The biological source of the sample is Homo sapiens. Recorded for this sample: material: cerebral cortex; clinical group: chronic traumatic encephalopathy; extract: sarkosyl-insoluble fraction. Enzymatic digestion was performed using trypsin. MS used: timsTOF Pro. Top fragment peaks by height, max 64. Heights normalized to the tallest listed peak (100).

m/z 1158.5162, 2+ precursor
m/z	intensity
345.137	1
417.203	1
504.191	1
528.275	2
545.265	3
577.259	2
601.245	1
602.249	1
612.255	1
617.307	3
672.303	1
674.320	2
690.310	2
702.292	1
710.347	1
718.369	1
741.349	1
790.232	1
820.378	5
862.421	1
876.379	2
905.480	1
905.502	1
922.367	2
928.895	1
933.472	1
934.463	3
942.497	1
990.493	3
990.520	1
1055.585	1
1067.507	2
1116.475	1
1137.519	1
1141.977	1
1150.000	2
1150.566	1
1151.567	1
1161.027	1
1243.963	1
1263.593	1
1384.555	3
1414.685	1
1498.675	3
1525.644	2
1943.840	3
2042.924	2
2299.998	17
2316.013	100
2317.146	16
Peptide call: SWVTTDEGPTWEFYAC[+71.0371]QPK
Confidence in the match: fairly confident
Molecular formula: C106H146N24O33S
Theoretical neutral mass: 2315.0205 Da
Precursor mass error: -1.1 ppm
Explained intensity: 8%
Backbone bonds with an ion: 6 of 18
Precursor neutral mass: 2315.018 Da
Assignments:
m/z 617.307: y5
m/z 672.303: y10++
m/z 690.310: b6
m/z 876.379: b8
m/z 1150.000: precursor-NH3++
m/z 1943.840: y16
m/z 2042.924: y17
Apparently also in the isolation window: NTEISFQLGEEFDETTADDR, charge 2, m/z 1159.01; its peaks: y5 577.259, b8 933.472, b9 990.493, y12 1384.555